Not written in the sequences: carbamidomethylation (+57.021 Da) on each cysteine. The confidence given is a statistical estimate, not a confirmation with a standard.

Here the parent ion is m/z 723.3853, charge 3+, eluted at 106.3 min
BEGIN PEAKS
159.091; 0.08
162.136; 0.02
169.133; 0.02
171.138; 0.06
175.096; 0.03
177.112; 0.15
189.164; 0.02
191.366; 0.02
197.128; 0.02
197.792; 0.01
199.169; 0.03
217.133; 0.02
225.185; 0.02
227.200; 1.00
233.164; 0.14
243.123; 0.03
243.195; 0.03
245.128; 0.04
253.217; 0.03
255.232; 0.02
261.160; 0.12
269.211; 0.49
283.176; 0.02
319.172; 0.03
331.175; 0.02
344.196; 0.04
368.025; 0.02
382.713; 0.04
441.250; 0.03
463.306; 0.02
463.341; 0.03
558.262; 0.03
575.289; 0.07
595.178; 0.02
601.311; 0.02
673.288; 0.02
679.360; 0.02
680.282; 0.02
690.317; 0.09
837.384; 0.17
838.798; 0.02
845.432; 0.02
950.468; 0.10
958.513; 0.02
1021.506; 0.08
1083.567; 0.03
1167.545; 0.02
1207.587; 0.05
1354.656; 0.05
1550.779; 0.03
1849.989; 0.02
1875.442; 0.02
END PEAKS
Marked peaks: 159.091: imm(W), 233.164: a2, 261.160: b2, 319.172: y3, 344.196: internal FPV, 441.250: internal PFPV, 558.262: y5-NH3, 575.289: y5, 601.311: internal PVFWA, 673.288: y6-NH3, 690.317: y6, 837.384: y7, 950.468: y8, 1021.506: y9, 1207.587: y10, 1354.656: y11, 1550.779: y13
Proposed peptide: LFLPFPVFWALFDQQGSR, secure
PTMs: none; Formula: C108H150N24O24; Theoretical neutral mass: 2167.1255 Da; Explained intensity: 32%; Bond coverage: 10 of 17; Organism: Drosophila melanogaster; Observed mass: 2167.134 Da

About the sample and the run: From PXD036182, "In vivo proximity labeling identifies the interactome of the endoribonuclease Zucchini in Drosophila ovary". The sample under study is from Drosophila melanogaster. Conditions of this sample: material: ovary; genotype: transgenic Zucchini-TurboID; treatment: bait: Zucchini-TurboID; extract: streptavidin-enriched biotinylated peptides. Digestion was done with trypsin. How were the spectra acquired? On Orbitrap Eclipse, using HCD.